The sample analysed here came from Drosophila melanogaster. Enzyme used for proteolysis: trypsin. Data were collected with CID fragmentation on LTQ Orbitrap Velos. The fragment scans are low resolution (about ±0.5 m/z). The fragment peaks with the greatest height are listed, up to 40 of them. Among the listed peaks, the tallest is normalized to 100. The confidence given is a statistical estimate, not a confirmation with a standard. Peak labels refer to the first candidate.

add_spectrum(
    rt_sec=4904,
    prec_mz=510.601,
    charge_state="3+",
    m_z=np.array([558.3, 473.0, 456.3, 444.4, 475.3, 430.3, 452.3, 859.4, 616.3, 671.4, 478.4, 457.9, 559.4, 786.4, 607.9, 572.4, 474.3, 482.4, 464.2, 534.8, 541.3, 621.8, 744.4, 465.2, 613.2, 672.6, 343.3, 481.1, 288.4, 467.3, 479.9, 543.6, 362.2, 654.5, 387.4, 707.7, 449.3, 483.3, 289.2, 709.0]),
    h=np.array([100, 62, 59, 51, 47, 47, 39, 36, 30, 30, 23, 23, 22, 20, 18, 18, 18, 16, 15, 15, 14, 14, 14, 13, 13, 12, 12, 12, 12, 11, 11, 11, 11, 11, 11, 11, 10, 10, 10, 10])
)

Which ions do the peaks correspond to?
m/z 343.3: b3
m/z 387.4: y3
m/z 430.3: b7 2+
m/z 444.4: y4
m/z 456.3: b4
m/z 457.9: y8 2+
m/z 534.8: b9-H2O 2+
m/z 541.3: y5-NH3
m/z 558.3: y5
m/z 559.4: y5 iso1
m/z 572.4: b10 2+
m/z 616.3: b5
m/z 621.8: b11 2+
m/z 654.5: y6-NH3
m/z 671.4: y6
m/z 744.4: b6
m/z 786.4: y7
m/z 859.4: b7

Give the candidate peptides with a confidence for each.
RDALC(+57.02)QDLNGVLR [99%]